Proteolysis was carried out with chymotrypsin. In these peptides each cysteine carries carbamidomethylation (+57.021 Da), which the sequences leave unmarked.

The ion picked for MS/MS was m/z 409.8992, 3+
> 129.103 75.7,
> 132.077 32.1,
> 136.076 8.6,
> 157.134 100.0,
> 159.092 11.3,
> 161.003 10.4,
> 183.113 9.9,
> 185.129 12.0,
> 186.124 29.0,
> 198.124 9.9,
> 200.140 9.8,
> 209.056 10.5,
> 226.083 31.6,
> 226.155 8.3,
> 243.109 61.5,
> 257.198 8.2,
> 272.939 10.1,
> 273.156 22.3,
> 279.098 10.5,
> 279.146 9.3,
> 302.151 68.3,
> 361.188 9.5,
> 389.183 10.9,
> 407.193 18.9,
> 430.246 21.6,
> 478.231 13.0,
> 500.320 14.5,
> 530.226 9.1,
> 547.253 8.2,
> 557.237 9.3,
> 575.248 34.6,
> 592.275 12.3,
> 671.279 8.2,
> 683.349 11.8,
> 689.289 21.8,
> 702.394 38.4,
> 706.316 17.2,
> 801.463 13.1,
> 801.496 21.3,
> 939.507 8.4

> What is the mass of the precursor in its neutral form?
Taking the proton mass 1.00728 off the m/z and then multiplying by 3 gives 1226.676 Da.

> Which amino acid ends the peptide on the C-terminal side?
W = tryptophan.

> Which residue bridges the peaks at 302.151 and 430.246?
With a residue mass of 128.095, lysine (K) matches the gap of 128.095.

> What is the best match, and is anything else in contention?
AINQVSGKKPW, probability 99%

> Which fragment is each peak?
* 157.13 = a2
* 302.15 = y2
* 702.39 = y6
* 273.16 = internal SGK
* 430.25 = y3
* 801.46 = y7
* 185.13 = b2
* 159.09 = W immonium

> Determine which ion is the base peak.
At m/z 157.134 the ion is a2, which denotes the first 2 residues (AI), charge 1+, minus CO.

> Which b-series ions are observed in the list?
b2.